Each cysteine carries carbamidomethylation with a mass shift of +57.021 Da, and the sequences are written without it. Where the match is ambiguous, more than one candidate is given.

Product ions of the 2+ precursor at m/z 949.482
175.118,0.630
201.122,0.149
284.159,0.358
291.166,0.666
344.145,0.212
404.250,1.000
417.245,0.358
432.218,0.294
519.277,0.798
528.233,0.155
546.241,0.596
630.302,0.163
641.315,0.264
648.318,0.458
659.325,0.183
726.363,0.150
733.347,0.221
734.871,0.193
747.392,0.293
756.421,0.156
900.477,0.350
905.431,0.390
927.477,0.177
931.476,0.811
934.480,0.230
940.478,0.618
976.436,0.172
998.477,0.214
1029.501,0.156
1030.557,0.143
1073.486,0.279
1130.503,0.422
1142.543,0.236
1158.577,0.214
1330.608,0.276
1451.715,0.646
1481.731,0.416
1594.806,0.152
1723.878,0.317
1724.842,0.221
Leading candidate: LSTQPGREEGSPLELER 0.99
Molecular formula: C79H132N24O30
Calculated monoisotopic mass: 1896.9541 Da
Share of listed intensity explained: 39%
Bond coverage: 9 of 16
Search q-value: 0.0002
Source protein: Amino acid transporter heavy chain SLC3A2 (SLC3A2, P08195)
Residues: 597-613
Observed mass: 1896.949 Da
Specificity: one end was not made by the enzyme
Matched peaks:
175.118 y(1)
201.122 b(2)
284.159 b(3)-H2O
417.245 y(3)
726.363 y(13)-NH3 2+
734.871 y(13) 2+
756.421 y(6)
900.477 y(8)
940.478 prec-H2O 2+
998.477 b(9)
1029.501 y(9)
1142.543 b(11)
1158.577 y(10)
1451.715 y(13)-NH3
1481.731 b(14)
1594.806 b(15)
1723.878 b(16)

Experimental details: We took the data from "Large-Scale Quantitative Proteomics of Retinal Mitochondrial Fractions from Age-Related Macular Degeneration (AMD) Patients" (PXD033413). Taxonomy: Homo sapiens. Conditions of this sample: material: retinal pigment epithelium, organelle-enriched fraction; clinical group: early AMD (Minnesota Grading System stage 2). Protease for the digest: trypsin. The data come from Orbitrap Fusion Lumos.